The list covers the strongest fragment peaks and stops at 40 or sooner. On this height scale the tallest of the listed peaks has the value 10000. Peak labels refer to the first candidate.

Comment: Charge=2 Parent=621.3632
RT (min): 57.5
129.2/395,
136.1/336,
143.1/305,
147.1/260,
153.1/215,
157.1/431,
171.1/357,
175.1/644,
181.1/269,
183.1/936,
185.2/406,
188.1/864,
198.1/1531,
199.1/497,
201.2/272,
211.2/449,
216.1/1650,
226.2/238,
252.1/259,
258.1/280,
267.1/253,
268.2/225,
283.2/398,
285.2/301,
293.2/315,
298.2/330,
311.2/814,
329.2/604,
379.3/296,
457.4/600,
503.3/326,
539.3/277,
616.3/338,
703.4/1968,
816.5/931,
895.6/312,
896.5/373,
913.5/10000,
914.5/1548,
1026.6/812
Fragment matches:
- y1, 175.1
- y4, 503.3
- y5, 616.3
- y6, 703.4
- y7, 816.5
- y8, 913.5
- y8^2, 457.4
- y9, 1026.6
- b2, 216.1
- b3, 329.2
- b5, 539.3
- y1-H2O, 157.1
- y8-H2O, 895.6
- y8-NH3, 896.5
- b2-H2O, 198.1
- b3-H2O, 311.2
- a2, 188.1
- y8 iso1, 914.5
Possible identities:
  NTLPISLQSIR 0.99
Modified residues: none; Share of listed intensity explained: 76%; Bonds covered: 7 of 10; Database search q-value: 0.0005; Protein: Leucine-rich PPR motif-containing protein, mitochondrial (LRPPRC, P42704); Species: Homo sapiens; Measured neutral mass: 1240.712 Da; Specificity: one end was not made by the enzyme; Order taken from the database: N1-T2, Q8-I10

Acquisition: Taxon: Homo sapiens. Experimental condition: run type: fraction series; strain: HCCLM3; material: cultured cells; health: hepatocellular carcinoma; medium: DMEM with 10% fetal bovine serum; extract: whole-cell lysate tryptic peptides, high-pH reversed-phase fractionated; fraction: 6. The protease here was trypsin. Instrument used: Q Exactive HF. Fragmentation used: HCD. Fragments were measured at unit resolution, so match them within 0.5 m/z.